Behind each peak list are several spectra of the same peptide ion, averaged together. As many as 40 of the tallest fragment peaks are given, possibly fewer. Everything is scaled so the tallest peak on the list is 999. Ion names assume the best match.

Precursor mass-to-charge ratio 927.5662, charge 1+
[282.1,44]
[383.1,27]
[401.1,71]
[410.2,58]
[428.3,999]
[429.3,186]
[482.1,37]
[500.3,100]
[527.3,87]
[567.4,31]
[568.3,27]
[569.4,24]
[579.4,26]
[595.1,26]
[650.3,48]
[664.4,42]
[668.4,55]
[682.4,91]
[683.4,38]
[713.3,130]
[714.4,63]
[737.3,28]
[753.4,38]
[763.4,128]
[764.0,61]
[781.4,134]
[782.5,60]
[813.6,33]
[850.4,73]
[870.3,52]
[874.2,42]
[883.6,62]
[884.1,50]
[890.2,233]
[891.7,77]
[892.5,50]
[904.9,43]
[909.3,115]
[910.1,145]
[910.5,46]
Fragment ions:
428.3 y4
527.3 y5
713.3 y6
500.3 b4
781.4 b7
763.4 b7-18
429.3 y4 13C
714.4 y6 13C
782.5 b7 13C
Potential peptides:
  TLWVPALK (confidence 0.99)
Intensity explained: 51%
Backbone bonds with an ion: 4 of 7
Taxon: Escherichia coli
Order not fixed by the main ion series: T1-L2, P5-L7

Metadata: The sample is from Escherichia coli. The fragments were produced by CID. Low-resolution MS/MS; allow 0.5 m/z on fragment masses.